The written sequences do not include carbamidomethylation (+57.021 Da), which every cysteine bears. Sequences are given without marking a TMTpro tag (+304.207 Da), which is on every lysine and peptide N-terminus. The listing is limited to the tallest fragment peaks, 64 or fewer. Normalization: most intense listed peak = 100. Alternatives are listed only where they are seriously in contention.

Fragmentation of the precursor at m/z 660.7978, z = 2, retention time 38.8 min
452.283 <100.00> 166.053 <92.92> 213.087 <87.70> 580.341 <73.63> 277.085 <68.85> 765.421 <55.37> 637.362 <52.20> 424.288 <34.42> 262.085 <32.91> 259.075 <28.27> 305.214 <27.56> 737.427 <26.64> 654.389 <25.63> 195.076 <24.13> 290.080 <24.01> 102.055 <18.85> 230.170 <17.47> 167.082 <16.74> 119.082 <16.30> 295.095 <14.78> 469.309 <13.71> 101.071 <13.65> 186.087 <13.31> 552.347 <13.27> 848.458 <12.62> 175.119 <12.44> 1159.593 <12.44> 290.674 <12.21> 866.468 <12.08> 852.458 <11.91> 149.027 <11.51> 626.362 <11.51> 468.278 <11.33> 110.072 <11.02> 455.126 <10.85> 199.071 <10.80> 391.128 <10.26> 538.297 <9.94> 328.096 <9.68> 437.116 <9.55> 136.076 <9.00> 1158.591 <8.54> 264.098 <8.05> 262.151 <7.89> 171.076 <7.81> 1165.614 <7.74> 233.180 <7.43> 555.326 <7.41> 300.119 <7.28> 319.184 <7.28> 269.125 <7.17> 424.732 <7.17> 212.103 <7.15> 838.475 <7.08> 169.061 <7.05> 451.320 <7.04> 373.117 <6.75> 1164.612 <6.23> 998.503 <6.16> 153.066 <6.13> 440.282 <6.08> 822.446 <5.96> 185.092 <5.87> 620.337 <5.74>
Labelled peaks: 166.053 -> y1 +M[Oxidation] | 295.095 -> y2 +E | 455.126 -> y3 +C | 452.283 -> b1 +F | 580.341 -> b2 +Q | 637.362 -> b3 +G | 765.421 -> b4 +Q | 866.468 -> b5 +T | 277.085 -> y2-H2O | 391.128 -> y3-CH4SO | 437.116 -> y3-H2O | 620.337 -> b3-NH3 | 848.458 -> b5-H2O | 424.288 -> a1 | 552.347 -> a2 | 737.427 -> a4 | 838.475 -> a5 | 186.087 -> int QG | 262.085 -> int TC | 290.080 -> int CE | 101.071 -> immonium Q | 102.055 -> immonium E | 305.214 -> tag ion
Best candidate: FQGQTCEM[Oxidation] (prob. 99%)
Elemental formula: C48[13C]7H86N12[15N]2O19S2 | Error: -0.0 ppm | Intensity explained: 59% | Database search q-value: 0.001 | Organism: Homo sapiens | Measured neutral mass: 1319.581 Da | Specificity: one end was not made by the enzyme | Residues the ladder does not order: none

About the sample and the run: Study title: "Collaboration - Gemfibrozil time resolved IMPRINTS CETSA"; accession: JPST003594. Taxon: Homo sapiens. Recorded for this sample: strain: PC3; fraction: 5. Enzyme used for proteolysis: trypsin. Data were collected with HCD fragmentation on Q Exactive.